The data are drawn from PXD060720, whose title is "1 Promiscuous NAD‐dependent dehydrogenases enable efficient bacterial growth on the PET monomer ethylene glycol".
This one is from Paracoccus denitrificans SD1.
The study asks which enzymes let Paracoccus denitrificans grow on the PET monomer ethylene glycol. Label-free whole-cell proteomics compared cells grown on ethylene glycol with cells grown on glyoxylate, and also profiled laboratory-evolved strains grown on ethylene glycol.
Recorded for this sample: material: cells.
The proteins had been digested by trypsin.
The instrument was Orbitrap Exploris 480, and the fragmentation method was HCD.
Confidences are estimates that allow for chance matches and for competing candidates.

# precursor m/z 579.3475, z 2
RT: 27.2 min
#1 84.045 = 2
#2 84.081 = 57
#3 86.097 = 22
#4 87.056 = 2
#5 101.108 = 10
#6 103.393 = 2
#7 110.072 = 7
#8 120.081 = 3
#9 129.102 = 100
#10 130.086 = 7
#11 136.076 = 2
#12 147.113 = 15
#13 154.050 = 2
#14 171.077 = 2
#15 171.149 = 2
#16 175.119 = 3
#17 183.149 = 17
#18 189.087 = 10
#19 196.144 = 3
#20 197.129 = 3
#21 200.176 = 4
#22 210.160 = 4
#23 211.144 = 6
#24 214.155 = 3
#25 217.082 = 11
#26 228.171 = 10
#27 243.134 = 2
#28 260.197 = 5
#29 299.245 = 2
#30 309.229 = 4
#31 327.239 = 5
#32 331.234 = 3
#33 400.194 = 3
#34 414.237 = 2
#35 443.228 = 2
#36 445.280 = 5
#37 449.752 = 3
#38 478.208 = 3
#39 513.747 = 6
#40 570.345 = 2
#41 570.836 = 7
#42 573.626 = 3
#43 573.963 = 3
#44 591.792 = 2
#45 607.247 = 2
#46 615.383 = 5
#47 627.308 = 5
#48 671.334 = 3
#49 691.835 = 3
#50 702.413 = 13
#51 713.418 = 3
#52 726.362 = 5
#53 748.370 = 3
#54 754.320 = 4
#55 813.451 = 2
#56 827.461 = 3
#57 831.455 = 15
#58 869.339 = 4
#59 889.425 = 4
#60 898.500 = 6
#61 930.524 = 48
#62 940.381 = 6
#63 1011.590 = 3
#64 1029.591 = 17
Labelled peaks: immonium E-H2O 84.045 | immonium K-NH3 84.081 | immonium L/I 86.097 | immonium N 87.056 | a1 101.108 | y1-H2O 129.102 | y1-NH3 130.086 | y1 147.113 | int. ES-CO 189.087 | a2 200.176 | b2-H2O 210.160 | b2-NH3 211.144 | int. ES 217.082 | b2 228.171 | y2 260.197 | a3 299.245 | b3-H2O 309.229 | b3 327.239 | y3 331.234 | b8++ 414.237 | y4 445.280 | b9++ 449.752 | p-H2O++ 570.345 | p-NH3++ 570.836 | y6 615.383 | y7 702.413 | b7 713.418 | y8-H2O 813.451 | b8 827.461 | y8 831.455 | b9 898.500 | y9 930.524 | b10 1011.590 | y10 1029.591
Leading candidate: KVVESGINALK
Assignment confidence: 99%
Other contenders: -
Mods: none
Monoisotopic mass: 1156.6816 Da
Precursor error: -1.0 ppm
Protein: Glutamate synthase [NADPH] large chain (Pden_0488, A1AZA6)
Residues: 50-60